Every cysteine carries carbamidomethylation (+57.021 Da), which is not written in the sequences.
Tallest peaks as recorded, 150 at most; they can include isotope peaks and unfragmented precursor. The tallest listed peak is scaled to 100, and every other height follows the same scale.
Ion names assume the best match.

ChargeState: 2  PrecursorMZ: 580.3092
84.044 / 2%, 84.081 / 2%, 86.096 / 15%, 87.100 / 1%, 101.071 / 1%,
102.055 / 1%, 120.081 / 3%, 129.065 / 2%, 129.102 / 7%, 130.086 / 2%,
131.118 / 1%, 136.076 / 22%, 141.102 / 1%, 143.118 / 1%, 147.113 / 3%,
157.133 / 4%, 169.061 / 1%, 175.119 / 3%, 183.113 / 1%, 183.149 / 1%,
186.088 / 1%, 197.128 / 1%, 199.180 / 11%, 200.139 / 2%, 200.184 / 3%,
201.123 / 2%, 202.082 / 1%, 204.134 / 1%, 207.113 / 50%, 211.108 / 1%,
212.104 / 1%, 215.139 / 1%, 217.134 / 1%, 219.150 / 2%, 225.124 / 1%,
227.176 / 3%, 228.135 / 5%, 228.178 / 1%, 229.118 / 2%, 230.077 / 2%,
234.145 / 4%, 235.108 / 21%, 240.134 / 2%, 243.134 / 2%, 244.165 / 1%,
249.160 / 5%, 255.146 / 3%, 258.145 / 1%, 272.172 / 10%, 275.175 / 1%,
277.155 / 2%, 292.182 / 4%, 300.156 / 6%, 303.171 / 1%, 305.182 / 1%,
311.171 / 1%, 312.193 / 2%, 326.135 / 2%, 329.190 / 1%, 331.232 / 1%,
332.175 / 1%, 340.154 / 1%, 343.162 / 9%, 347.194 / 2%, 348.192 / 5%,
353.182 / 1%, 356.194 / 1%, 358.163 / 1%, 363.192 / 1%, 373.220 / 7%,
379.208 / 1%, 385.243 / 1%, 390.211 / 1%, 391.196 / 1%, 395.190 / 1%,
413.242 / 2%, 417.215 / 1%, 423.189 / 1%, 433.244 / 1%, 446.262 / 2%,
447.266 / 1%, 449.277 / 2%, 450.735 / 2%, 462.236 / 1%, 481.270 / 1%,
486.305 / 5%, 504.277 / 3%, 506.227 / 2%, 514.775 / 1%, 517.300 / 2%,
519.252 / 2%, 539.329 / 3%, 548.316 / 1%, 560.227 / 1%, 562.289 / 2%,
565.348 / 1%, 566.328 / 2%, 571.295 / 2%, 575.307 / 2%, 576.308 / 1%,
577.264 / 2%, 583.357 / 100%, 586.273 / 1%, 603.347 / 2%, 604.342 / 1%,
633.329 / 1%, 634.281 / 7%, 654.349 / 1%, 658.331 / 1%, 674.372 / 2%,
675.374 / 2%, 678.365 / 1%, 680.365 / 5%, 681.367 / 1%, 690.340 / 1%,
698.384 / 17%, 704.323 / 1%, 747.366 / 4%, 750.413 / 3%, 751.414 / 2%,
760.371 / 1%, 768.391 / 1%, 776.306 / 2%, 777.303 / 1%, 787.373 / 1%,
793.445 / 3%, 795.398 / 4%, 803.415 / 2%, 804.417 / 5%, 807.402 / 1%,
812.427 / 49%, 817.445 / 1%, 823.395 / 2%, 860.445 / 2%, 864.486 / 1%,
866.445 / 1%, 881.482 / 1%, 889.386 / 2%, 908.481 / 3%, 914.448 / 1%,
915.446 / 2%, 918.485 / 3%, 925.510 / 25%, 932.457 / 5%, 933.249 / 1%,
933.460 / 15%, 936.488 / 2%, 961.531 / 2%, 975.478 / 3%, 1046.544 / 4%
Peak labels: 583.36 y5, 207.11 a2, 812.43 y7, 925.51 y8, 136.08 immonium Y, 235.11 b2, 698.38 y6, 86.10 immonium L/I, 272.17 y2, 343.16 int(IND), 373.22 y3, 249.16 int(YI-CO), 348.19 b3, 486.31 y4, 228.14 int(IN), 795.40 y7-NH3, 292.18 y5(2+), 175.12 y1, 908.48 y8-NH3, 255.15 y2-NH3, 200.14 int(IN-CO), 230.08 int(ND), 506.23 int(YIND), 577.26 b5, 277.16 int(YI), 566.33 y5-NH3, 312.19 int(PIT), 197.13 int(IT-H2O), 215.14 int(IT), 356.19 y3-NH3, 202.08 int(ND-CO), 87.10 immonium L/I M+1, 462.24 b4, 391.20 int(YIN), 565.35 y5-H2O
Match: AYINDPITPR (confidence 99%)
Modifications: none
Molecular formula: C52H82N14O16
Calculated mass: 1158.6033 Da
Explained intensity: 62%
Cleavages seen: 8 of 9
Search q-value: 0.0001
Observed mass: 1158.604 Da

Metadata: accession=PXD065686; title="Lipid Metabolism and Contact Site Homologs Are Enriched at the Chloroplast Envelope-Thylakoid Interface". The sample under study is from Lathyrus oleraceus. For digestion, trypsin was used. Spectrometer: Orbitrap Eclipse.